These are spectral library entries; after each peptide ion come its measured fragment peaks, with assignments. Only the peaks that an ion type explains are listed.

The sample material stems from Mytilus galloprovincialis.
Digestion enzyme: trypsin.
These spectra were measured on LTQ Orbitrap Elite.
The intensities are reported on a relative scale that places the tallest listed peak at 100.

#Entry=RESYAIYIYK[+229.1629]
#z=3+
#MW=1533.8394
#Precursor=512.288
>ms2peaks
'136.076','100' (Y immonium)
'230.170','20' (cleaved tag)
'286.151','3' (b2)
'356.157','3' (b3-NH3)
'376.276','38' (y1)
'508.251','9' (a4)
'519.220','2' (b4-NH3)
'536.246','15' (b4)
'539.339','58' (y2)
'579.289','36' (a5)
'590.257','5' (b5-NH3)
'607.283','38' (b5)
'652.423','12' (y3)
'692.372','50' (a6)
'720.367','26' (b6)
'855.435','22' (a7)
'883.432','10' (b7)
Certainty: secure

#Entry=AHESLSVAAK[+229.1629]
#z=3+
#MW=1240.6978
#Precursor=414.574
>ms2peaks
'102.055','4' (E immonium)
'110.071','25' (H immonium)
'181.109','5' (a2)
'209.104','22' (b2)
'230.171','39' (cleaved tag)
'338.146','19' (b3)
'354.143','5' (int(HES))
'376.277','42' (y1)
'407.168','7' (b4-H2O)
'425.178','12' (b4)
'447.314','100' (y2)
'518.351','43' (y3)
'520.255','6' (b5-H2O)
'538.266','6' (b5)
'607.286','12' (b6-H2O)
'625.296','5' (b6)
'706.353','22' (b7-H2O)
'724.363','46' (b7)
'795.400','16' (b8)
Certainty: secure

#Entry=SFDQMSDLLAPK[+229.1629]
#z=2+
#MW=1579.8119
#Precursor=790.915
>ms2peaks
'101.071','6' (Q immonium)
'120.081','10' (F immonium)
'207.113','55' (a2)
'216.098','4' (int(DQ-CO))
'230.170','21' (cleaved tag)
'235.107','16' (b2)
'244.093','23' (int(DQ))
'263.103','6' (int(FD))
'316.097','3' (int(MSD-H2O))
'316.151','4' (int(SDL))
'334.108','6' (int(MSD))
'350.135','11' (b3)
'375.132','4' (int(DQM))
'376.275','23' (y1)
'391.164','4' (int(FDQ))
'473.328','100' (y2)
'478.196','3' (b4)
'544.366','26' (y3)
'657.450','8' (y4)
'770.538','3' (y5)
Certainty: secure

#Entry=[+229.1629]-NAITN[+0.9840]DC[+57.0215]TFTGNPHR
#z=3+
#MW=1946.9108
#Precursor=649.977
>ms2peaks
'110.071','13' (H immonium)
'120.081','59' (F immonium)
'133.043','31' (C(cam) immonium)
'158.092','7' (y1-NH3)
'159.076','5' (int(TG))
'175.119','32' (y1)
'207.124','8' (int(PH-CO))
'217.082','8' (int(TN[+0.9840]))
'221.128','10' (int(TF-CO))
'230.170','36' (cleaved tag)
'231.061','7' (int(N[+0.9840]D))
'235.119','15' (int(PH))
'249.123','6' (int(TF))
'273.119','5' (int(TGN))
'276.066','4' (int(DC[+57.0215]))
'295.151','10' (y2-NH3)
'312.178','5' (y2)
'316.217','6' (a1)
'332.109','12' (int(TN[+0.9840]D))
'344.212','33' (b1)
'387.254','23' (a2)
'392.204','28' (y3-NH3)
'409.231','29' (y3)
'415.250','100' (b2)
'500.339','15' (a3)
'523.275','6' (y4)
'528.334','81' (b3)
'580.293','33' (y5)
'611.369','7' (b4-H2O)
'629.380','27' (b4)
'681.341','54' (y6)
'744.409','18' (b5)
'828.411','44' (y7)
'841.425','5' (b6-H2O)
'859.436','48' (b6)
'929.459','25' (y8)
'1019.464','6' (b7)
'1102.500','8' (b8-H2O)
Certainty: secure

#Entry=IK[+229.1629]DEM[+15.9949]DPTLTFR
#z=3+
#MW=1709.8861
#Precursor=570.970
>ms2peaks
'102.055','13' (E immonium)
'120.081','15' (F immonium)
'175.119','34' (y1)
'230.170','43' (cleaved tag)
'471.350','9' (b2)
'536.320','18' (y4)
'586.376','57' (b3)
'637.369','21' (y5)
'687.426','11' (a4)
'715.422','21' (b4)
'716.409','15' (y6-H2O)
'734.420','100' (y6)
Certainty: secure